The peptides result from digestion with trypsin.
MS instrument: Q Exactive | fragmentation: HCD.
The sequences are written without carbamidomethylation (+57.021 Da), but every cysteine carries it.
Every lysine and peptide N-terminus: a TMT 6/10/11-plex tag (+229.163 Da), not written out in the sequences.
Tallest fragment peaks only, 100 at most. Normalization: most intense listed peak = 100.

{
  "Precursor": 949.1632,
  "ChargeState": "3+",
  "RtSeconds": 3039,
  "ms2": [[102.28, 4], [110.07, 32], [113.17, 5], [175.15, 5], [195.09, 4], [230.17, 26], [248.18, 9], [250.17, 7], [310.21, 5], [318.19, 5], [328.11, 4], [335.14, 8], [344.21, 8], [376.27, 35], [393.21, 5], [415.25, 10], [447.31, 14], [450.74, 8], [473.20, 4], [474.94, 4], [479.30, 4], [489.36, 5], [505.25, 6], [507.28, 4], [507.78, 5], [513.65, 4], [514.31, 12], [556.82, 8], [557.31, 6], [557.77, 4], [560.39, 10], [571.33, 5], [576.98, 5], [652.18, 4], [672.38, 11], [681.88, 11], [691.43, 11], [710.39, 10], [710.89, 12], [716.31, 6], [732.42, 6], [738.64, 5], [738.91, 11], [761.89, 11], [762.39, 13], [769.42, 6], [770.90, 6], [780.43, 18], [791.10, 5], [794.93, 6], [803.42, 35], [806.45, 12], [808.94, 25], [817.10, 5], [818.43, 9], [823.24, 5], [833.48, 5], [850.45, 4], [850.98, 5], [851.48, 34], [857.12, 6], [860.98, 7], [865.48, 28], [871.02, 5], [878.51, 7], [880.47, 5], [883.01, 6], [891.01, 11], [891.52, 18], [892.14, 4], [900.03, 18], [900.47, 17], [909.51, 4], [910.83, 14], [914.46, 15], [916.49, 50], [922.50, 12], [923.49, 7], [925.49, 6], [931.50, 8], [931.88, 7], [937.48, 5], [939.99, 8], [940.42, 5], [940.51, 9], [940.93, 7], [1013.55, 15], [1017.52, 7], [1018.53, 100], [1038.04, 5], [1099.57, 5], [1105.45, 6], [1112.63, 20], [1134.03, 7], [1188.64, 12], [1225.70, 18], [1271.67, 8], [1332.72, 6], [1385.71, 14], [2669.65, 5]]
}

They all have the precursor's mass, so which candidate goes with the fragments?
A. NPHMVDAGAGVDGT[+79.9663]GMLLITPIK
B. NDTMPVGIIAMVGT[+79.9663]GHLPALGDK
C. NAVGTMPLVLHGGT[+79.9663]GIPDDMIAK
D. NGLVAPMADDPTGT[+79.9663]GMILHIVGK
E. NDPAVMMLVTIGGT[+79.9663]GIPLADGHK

NAVGTMPLVLHGGT[+79.9663]GIPDDMIAK, candidate C.

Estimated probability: 99%
Assigned peaks: 110.07 is Imm-H, 195.09 is HG internal, 230.17 is intact tag, 310.21 is PLV internal, 328.11 is PDD internal, 344.21 is b1, 376.27 is y1, 415.25 is b2, 447.31 is y2, 514.31 is b3, 557.31 is y8-H2O++, 560.39 is y3, 571.33 is b4, 672.38 is b5, 681.88 is b11++, 691.43 is y4, 710.39 is b12++, 710.89 is b12++ iso1, 738.91 is b13++, 761.89 is y13-H3PO4++, 762.39 is y13-H3PO4++ iso1, 780.43 is b14-H3PO4++, 803.42 is b6, 806.45 is y5, 808.94 is b15-H3PO4++, 818.43 is y14-H3PO4++, 865.48 is b16-H3PO4++, 900.47 is b7, 914.46 is b16++, 916.49 is parent-H3PO4+++, 1013.55 is b8, 1018.53 is y7, 1112.63 is b9, 1188.64 is y9, 1225.70 is b10, 1271.67 is y10-H3PO4, 1385.71 is y12-H3PO4